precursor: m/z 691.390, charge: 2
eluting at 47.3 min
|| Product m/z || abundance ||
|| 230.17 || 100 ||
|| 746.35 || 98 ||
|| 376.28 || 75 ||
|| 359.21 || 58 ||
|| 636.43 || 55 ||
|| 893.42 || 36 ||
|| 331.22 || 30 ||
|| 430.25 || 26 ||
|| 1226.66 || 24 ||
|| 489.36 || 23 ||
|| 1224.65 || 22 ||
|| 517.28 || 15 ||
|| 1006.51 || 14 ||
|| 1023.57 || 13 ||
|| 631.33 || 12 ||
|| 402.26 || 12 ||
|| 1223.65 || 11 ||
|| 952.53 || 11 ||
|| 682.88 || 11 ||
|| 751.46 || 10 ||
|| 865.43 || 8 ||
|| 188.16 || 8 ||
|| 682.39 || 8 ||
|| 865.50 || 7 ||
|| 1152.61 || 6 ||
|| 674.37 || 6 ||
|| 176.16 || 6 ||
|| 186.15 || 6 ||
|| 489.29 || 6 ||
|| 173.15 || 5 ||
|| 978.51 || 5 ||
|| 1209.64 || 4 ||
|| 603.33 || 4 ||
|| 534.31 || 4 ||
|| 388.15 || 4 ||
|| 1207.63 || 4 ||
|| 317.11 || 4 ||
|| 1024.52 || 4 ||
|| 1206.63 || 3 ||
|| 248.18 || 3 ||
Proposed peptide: [+229.1629]-EASNDFIK[+229.1629] (very strong, 99%)
PTMs: a TMT 6/10/11-plex tag on the N-terminus and a TMT 6/10/11-plex tag on K8 | Calculated monoisotopic mass: 1380.7655 Da | Cleavages seen: 7 of 7 | Protein: Isoform A of Arginine kinase 1 (Argk1, P48610-2) | Protein positions: 176-183 | Protein's organism: Drosophila melanogaster
Fragment assignments:
230.17	intact tag
317.11	SND internal
331.22	a1
359.21	b1
376.28	y1
388.15	ASND internal
402.26	a2
430.25	b2
489.29	a3
489.36	y2
517.28	b3
603.33	a4
631.33	b4
636.43	y3
682.39	prec-H2O^2
682.88	prec-NH3^2
746.35	b5
751.46	y4
865.43	a6
865.50	y5
893.42	b6
952.53	y6
978.51	a7
1006.51	b7
1023.57	y7

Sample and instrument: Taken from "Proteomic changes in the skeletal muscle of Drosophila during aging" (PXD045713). Derived from Drosophila melanogaster. Proteins were digested with trypsin. Fragmentation by HCD; spectra measured on Orbitrap Fusion.